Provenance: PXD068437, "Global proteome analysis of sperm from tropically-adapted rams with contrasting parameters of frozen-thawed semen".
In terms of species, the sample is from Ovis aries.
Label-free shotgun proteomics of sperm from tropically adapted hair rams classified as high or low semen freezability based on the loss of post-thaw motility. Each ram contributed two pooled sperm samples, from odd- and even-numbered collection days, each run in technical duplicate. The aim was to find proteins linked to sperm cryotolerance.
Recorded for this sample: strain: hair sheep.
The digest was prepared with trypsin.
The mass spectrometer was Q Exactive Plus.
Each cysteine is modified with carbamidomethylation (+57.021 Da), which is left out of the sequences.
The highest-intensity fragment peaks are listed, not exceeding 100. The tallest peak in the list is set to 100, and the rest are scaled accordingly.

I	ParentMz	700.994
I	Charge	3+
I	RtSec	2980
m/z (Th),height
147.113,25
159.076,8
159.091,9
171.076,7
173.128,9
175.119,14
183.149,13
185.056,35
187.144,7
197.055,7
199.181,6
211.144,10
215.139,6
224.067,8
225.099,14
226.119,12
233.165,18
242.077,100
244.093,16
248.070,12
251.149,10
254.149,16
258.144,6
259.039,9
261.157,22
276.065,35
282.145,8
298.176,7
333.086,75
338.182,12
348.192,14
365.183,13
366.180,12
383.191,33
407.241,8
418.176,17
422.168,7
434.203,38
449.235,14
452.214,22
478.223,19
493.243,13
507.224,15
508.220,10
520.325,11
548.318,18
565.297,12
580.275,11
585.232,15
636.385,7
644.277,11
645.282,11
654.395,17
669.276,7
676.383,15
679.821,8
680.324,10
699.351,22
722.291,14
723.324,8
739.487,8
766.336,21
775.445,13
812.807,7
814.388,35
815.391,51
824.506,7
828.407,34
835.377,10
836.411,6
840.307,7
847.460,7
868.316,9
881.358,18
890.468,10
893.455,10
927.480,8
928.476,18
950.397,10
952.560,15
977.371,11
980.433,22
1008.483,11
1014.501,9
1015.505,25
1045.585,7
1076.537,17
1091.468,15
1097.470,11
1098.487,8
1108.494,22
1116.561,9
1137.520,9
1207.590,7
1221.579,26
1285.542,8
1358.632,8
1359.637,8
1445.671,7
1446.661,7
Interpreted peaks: 147.113 = y1 +K, 261.157 = y2 +N, 348.192 = y3 +S, 449.235 = y4 +T, 580.275 = y5 +M, 766.336 = y7 +GE, 881.358 = y8 +D, 980.433 = y9 +V, 1108.494 = y10 +Q, 1221.579 = y11 +L, 1358.632 = y12 +H, 679.821 = y12 2+, 1445.671 = y13 +S, 828.407 = y15 2+ +PL, 276.065 = b2 +DC, 333.086 = b3 +G, 1091.468 = y10-NH3, 248.070 = a2, 298.176 = int(PLS), 338.182 = int(LSH), 548.318 = int(PLSHL), 680.324 = y12 2+ isotope, 1359.637 = y12 isotope
Sequence: DCGIPLSHLQVDGEMTSNK
Est. probability: 0.99
Calculated mass: 2099.9616 Da
Cleavages seen: 15 of 18
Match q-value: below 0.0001
Protein match: Glycerol kinase 2 (GK2, A0AC11B6S9)
Location: 414-432
Taxon: Ovis aries
Neutral mass: 2099.960 Da